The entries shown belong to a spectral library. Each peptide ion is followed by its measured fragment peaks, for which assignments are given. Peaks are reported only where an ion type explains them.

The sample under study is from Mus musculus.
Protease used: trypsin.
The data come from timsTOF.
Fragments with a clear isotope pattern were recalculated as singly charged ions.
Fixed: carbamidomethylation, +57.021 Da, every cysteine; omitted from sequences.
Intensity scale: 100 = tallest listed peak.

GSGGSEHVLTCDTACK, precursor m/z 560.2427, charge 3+
117.066=19 a2
127.050=8 b2-H2O
129.102=100 y1-H2O
130.086=25 y1-NH3
133.043=11 imm. C(cam)
145.061=23 b2
147.113=39 y1
184.072=7 b3-H2O
202.082=4 b3
307.143=15 y2
378.181=4 y3
479.230=7 y4
525.239=5 y9-H2O^2
543.239=12 b11^2
594.250=3 y5
855.342=6 y7
968.420=15 y8
1067.488=3 y9
1534.667=21 y14
Est. probability: 0.99

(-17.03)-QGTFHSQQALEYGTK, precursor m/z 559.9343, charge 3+
120.081=100 imm. F
129.102=86 y1-H2O
130.086=27 y1-NH3
136.076=67 imm. Y
141.066=9 a2
147.113=50 y1
248.160=13 y2
305.183=24 y3
376.160=13 b7-H2O^2
385.166=8 b7^2
468.245=34 y4
526.240=10 a5
554.237=20 b5
579.273=12 y5-H2O
597.284=35 y5
641.270=10 b6
710.373=40 y6
751.318=13 b7-H2O
769.319=22 b7
781.411=18 y7
897.387=21 b8
968.428=9 b9
Est. probability: 0.99